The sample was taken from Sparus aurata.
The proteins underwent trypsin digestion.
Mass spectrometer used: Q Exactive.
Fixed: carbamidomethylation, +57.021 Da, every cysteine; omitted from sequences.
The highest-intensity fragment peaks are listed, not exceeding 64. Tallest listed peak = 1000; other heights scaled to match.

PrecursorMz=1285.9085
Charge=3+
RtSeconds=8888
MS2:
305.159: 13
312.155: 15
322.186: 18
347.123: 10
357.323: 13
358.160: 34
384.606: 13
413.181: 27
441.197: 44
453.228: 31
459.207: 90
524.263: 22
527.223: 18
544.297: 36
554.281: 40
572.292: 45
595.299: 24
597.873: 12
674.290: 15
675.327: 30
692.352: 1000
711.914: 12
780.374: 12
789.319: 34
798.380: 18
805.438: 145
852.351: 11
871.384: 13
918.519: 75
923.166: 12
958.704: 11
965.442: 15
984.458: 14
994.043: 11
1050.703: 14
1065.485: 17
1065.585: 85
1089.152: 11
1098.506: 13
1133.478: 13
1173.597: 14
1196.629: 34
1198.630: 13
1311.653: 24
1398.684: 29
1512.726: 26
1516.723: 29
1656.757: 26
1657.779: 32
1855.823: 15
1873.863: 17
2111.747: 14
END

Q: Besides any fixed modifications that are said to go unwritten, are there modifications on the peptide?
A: Modifications to report: none.

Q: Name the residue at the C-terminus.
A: R, that is, arginine.

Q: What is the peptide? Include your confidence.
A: TIEDLPEWNFDGSSTYQSEGSNSDMFLIPAAMFR
Confidence: high, 99%

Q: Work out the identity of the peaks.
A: y(2) (322.186) | y(3) (453.228) | y(4) (524.263) | y(5) (595.299) | y(6) (692.352) | y(7) (805.438) | y(8) (918.519) | y(9) (1065.585) | y(10) (1196.629) | y(11) (1311.653) | y(12) (1398.684) | y(13) (1512.726) | b(4) (459.207) | b(5) (572.292) | b(7) (798.380) | b(8) (984.458) | b(9) (1098.506) | y(2)-NH3 (305.159) | y(6)-NH3 (675.327) | b(4)-H2O (441.197) | b(5)-H2O (554.281) | b(7)-H2O (780.374) | a(5) (544.297) | internal IED (358.160) | internal PEW (413.181) | internal PEWN (527.223) | internal PEWNF (674.290) | internal PEWNFD (789.319)